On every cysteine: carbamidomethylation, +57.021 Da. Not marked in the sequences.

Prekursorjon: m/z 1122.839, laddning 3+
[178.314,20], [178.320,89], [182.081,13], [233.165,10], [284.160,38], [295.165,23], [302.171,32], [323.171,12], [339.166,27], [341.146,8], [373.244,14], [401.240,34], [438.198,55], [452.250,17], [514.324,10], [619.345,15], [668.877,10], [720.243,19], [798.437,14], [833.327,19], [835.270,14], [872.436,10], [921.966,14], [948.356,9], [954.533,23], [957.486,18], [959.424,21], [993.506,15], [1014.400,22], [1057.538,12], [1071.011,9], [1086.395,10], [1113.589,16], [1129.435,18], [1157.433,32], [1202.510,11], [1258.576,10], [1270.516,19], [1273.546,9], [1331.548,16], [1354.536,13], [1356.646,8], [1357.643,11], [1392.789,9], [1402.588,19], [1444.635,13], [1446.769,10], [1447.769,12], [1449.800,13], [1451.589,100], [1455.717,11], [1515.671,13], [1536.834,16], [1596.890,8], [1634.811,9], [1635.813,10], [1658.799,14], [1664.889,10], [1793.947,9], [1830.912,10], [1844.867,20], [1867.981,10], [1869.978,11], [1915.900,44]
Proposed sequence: TSLVIENEAGDERMLADAPPQDPSCCSGALY
Reliability: 0.90
Modifications: only the fixed ones
Calculated monoisotopic mass: 3365.4850 Da
Share of listed intensity explained: 42%
Backbone bonds with an ion: 13 of 30
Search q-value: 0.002
From protein: Inter-alpha-trypsin inhibitor heavy chain H2 (ITIH2, P19823)
Location: 626-656
Protein's organism: Homo sapiens
Neutral mass: 3365.495 Da
Peak annotations: 182.081 y(1), 295.165 y(2), 1014.400 y(9), 1129.435 y(10), 1354.536 y(12), 1451.589 y(13), 302.171 b(3), 401.240 b(4), 514.324 b(5), 957.486 b(9), 1258.576 b(12), 1658.799 b(15), 1844.867 b(17), 1915.900 b(18), 284.160 b(3)-H2O, 373.244 a(4), 323.171 PPQ internal, 341.146 PQD internal, 438.198 PPQD internal

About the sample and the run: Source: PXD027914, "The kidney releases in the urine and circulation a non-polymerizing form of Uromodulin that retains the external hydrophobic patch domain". Derived from Homo sapiens. Sample conditions: method: Orbitrap Fusion Lumos, chymotrypsin digest, EThcD. Proteolytic enzyme: chymotrypsin. These are HCD spectra.